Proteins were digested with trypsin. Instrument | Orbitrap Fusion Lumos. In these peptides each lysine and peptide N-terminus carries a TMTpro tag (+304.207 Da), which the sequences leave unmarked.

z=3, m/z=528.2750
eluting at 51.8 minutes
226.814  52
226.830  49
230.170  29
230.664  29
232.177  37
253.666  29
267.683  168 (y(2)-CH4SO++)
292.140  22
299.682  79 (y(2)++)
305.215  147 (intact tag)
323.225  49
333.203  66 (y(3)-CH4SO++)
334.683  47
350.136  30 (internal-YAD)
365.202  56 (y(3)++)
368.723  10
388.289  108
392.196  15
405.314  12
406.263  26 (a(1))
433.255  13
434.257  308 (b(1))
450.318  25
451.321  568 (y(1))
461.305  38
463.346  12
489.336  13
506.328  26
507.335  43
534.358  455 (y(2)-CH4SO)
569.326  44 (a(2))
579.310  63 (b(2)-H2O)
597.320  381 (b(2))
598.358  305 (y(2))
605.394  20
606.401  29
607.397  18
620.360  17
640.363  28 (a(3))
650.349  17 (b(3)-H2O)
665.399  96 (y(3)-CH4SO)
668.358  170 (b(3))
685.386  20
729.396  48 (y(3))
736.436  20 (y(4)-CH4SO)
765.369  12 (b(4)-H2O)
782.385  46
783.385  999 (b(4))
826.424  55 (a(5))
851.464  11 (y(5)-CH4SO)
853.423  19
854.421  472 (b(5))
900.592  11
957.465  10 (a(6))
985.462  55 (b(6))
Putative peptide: EYADAMM[Oxidation]K, very high
Molecular formula: C56[13C]14H113N11[15N]4O21S2; Theoretical neutral mass: 1581.8028 Da; Intensity explained: 85%; Cleavages seen: 7 of 7; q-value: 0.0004; Order taken from the database: none